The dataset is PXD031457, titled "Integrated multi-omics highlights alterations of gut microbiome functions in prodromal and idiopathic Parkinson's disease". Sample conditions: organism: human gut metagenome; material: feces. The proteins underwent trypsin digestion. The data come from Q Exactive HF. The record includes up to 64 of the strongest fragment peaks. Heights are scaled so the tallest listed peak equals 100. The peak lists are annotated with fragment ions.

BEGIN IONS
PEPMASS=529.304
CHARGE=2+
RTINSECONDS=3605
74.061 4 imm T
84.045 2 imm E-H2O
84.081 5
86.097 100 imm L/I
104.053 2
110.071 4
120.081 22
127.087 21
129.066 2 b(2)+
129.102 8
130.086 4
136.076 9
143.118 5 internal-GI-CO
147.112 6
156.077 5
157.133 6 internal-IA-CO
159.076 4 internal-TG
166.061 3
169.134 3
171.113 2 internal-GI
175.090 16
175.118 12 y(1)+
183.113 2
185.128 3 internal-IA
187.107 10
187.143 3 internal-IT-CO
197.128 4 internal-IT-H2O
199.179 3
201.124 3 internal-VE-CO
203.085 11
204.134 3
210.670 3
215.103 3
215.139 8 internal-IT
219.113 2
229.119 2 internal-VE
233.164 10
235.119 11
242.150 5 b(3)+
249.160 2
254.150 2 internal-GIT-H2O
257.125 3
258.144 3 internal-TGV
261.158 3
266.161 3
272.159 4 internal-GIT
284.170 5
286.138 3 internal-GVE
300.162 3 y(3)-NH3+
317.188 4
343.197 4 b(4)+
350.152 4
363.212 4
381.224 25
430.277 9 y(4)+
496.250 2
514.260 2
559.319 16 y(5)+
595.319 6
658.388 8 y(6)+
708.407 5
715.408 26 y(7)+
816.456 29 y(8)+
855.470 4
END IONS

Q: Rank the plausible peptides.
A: AGITGVEIAAR 99%